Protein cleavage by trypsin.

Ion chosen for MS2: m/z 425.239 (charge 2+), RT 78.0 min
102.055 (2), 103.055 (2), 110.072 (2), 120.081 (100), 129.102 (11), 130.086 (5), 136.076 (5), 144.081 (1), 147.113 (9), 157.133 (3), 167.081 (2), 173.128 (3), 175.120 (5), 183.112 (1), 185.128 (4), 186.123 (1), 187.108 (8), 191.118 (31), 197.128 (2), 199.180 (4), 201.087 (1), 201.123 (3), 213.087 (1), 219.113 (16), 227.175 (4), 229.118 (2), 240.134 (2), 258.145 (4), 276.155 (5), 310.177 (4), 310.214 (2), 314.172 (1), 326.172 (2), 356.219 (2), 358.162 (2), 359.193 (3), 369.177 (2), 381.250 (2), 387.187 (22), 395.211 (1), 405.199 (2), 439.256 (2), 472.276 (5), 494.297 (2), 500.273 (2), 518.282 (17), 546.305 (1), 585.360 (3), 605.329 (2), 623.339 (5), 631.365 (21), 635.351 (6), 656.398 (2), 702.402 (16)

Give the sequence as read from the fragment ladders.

Precursor at m/z 425.239 and 2+, hence neutral mass 848.463 Da.

y series (read from the C-terminus; start 19.018, water plus a proton):
y1 147.113: +128.095 = K
y2 276.155: +129.042 = E
y3 405.199: +129.044 = a mass that would fit E
y4 518.282: +113.083 = L/I
y5 631.365: +113.083 = L/I
y6 702.402: +71.037 = A
Interval from the last y ion to the full peptide (MH+): 147.07 = F

So far the sequence reads FALL[129.044 Da]EK, with masses in place of the unread parts. Mass does not tell L from I, so L stands for either.

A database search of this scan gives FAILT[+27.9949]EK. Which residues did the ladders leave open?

T[+27.9949] accounts for the 129.044 gap (calc. 129.043).
Whole peptide: calculated 848.464 Da, measured 848.463.

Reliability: 0.90
Identified fragments: 147.113 is y1 | 276.155 is y2 | 405.199 is y3 | 518.282 is y4 | 631.365 is y5 | 702.402 is y6 | 219.113 is b2 | 129.102 is y1-H2O | 130.086 is y1-NH3 | 258.145 is y2-H2O | 387.187 is y3-H2O | 500.273 is y4-H2O | 191.118 is a2 | 157.133 is internal-AI-CO | 185.128 is internal-AI | 199.180 is internal-IL-CO | 227.175 is internal-IL | 356.219 is internal-ILT[+27.9949] | 102.055 is E immonium | 120.081 is F immonium